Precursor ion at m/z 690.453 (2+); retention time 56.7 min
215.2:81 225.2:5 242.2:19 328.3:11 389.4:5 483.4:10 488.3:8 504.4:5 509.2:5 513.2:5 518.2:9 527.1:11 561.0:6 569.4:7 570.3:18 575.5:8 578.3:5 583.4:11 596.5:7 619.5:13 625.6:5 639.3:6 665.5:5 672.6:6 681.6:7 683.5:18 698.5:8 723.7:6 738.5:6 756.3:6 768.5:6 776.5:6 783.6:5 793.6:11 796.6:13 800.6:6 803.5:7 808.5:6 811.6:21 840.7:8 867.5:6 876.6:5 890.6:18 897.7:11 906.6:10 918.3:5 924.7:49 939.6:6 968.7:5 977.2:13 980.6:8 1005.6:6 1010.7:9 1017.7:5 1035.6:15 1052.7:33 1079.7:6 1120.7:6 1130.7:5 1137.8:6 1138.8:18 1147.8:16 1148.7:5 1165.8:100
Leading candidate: IQKLSKIIQLPV (prob. 0.99)
PTMs: none; Molecular formula: C65H118N16O16; Share of listed intensity explained: 63%; Bonds covered: 8 of 11; Neutral mass: 1378.891 Da
Fragment ions:
215.2 → y2
225.2 → b2-NH3
242.2 → b2
328.3 → y3
483.4 → b4
527.1 → b9++
569.4 → y5
570.3 → b5 or y10++
583.4 → b10++
665.5 → y6-NH3
698.5 → b6
783.6 → a7
793.6 → b7-H2O or y7-NH3
811.6 → b7
897.7 → y8
906.6 → b8-H2O
924.7 → b8
1010.7 → y9
1035.6 → b9-NH3
1052.7 → b9
1120.7 → y10-H2O
1138.8 → y10
1147.8 → b10-H2O
1165.8 → b10

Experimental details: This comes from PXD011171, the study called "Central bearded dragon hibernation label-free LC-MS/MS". The biological source of the sample is Pogona vitticeps. Cleavage enzyme: trypsin. Instrument for these spectra: Orbitrap Fusion Lumos. Fragment masses are of low resolution, good to about 0.5 m/z.